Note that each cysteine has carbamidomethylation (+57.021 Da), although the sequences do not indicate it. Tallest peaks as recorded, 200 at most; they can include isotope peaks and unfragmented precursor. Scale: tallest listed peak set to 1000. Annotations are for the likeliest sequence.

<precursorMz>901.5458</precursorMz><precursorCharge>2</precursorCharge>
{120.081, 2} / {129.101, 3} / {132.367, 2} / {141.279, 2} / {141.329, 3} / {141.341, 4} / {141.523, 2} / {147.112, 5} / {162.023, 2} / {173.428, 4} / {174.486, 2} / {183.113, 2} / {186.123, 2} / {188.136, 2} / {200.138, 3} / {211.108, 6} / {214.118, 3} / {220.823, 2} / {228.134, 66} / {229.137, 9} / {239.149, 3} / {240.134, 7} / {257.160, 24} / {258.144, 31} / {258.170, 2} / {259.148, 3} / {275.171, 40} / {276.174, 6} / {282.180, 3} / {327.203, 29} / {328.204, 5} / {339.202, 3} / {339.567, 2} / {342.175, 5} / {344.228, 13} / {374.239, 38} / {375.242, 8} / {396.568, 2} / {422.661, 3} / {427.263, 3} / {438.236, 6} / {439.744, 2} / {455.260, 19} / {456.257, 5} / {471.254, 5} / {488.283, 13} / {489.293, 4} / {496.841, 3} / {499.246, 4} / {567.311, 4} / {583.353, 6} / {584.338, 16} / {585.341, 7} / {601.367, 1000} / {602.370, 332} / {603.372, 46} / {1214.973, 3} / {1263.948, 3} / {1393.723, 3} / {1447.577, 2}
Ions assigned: none
Peptide: no peptide assigned
Precursor neutral mass: 1801.077 Da

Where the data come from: The protease used was trypsin. Which instrument and fragmentation? Orbitrap Fusion and HCD.